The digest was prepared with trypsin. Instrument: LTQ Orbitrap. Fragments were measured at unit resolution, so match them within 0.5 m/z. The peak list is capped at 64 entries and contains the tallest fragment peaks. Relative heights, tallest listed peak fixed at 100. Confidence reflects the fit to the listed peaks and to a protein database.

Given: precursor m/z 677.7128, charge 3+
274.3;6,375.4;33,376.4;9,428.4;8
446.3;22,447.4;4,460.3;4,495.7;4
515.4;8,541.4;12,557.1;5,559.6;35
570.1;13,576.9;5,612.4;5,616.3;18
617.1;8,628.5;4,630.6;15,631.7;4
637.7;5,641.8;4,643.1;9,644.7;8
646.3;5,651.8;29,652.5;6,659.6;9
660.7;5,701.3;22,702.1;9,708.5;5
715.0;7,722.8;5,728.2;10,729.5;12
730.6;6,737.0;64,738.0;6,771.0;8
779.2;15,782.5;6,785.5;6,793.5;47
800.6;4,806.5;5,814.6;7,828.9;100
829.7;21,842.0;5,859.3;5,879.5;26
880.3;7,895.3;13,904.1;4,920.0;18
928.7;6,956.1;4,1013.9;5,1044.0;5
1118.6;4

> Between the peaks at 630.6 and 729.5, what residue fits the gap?
The gap comes to 98.9. The residue that fits is valine (V), residue mass 99.1.

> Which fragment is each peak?
b17(2+) (828.9); b15(2+) (737.0); b16(2+) (793.5); y5 (559.6); y3 (375.4); b13(2+) (651.8); b18(2+) (879.5); y4 (446.3); b14(2+) (701.3); b12(2+) (616.3); y6 (630.6); y18-H2O(2+) (895.3); y5-H2O (541.4); y7 (729.5); b15-H2O(2+) (728.2); y3+i (376.4); b13-H2O(2+) or y19-H2O(3+) (643.1); y4-H2O (428.4); y2 (274.3); y7+i (730.6); y4+i (447.4); y18(2+) (904.1); b11 (1118.6); y6+i (631.7); y8 (800.6); b10(2+) (495.7)

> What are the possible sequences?
SHPLDPLSAAEIAVAIATVR (secure, 99%)

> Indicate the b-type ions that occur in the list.
b10, b11, b12, b13, b14, b15, b16, b17 and b18.